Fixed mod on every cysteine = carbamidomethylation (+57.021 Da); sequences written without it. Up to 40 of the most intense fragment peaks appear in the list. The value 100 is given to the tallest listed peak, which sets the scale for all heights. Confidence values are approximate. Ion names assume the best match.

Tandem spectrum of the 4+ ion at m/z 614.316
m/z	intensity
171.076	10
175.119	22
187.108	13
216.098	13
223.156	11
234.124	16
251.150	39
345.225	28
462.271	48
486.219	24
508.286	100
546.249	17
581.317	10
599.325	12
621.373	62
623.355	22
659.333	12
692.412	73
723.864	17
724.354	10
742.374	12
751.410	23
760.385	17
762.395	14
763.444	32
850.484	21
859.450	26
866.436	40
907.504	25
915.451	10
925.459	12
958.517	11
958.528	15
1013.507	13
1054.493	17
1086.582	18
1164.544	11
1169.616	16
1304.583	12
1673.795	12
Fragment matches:
- 175.119: y1 +R
- 345.225: y3 +GL
- 508.286: y4 +Y
- 621.373: y5 +I
- 692.412: y6 +A
- 763.444: y7 +A
- 850.484: y8 +S
- 907.504: y9 +G
- 546.249: b4
- 659.333: b5 +L
- 760.385: b6 +T
- 859.450: b7 +V
- 958.517: b8 +V
- 1086.582: b10 +GA
- 723.864: b14^2+
- 742.374: b6-H2O
- 1169.616: b11-H2O
- 1673.795: b17-H2O
- 216.098: int. GSA
- 223.156: int. HL-CO
- 251.150: int. HL
Peptide: DRHHLTVVGATSGDTGSAAIYGLR
Estimated confidence: firm
Alternative assignments: none
Share of listed intensity explained: 64%
Bonds covered: 15 of 23
Neutral mass: 2453.235 Da
Residues the ladder does not order: D1-H4, G9-A10, T11-D14, G22-L23

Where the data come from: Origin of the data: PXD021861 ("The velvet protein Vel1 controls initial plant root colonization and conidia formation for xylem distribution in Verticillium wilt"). Biological source: Verticillium dahliae JR2. Experimental condition: strain: JR2; material: mycelium; medium: potato dextrose medium; time: 72 h growth; extract: GFP-Trap affinity pull-down. Digestion: trypsin. Tandem mass spectra were obtained on Q Exactive HF. Note that fragments of known charge are reported as if singly charged.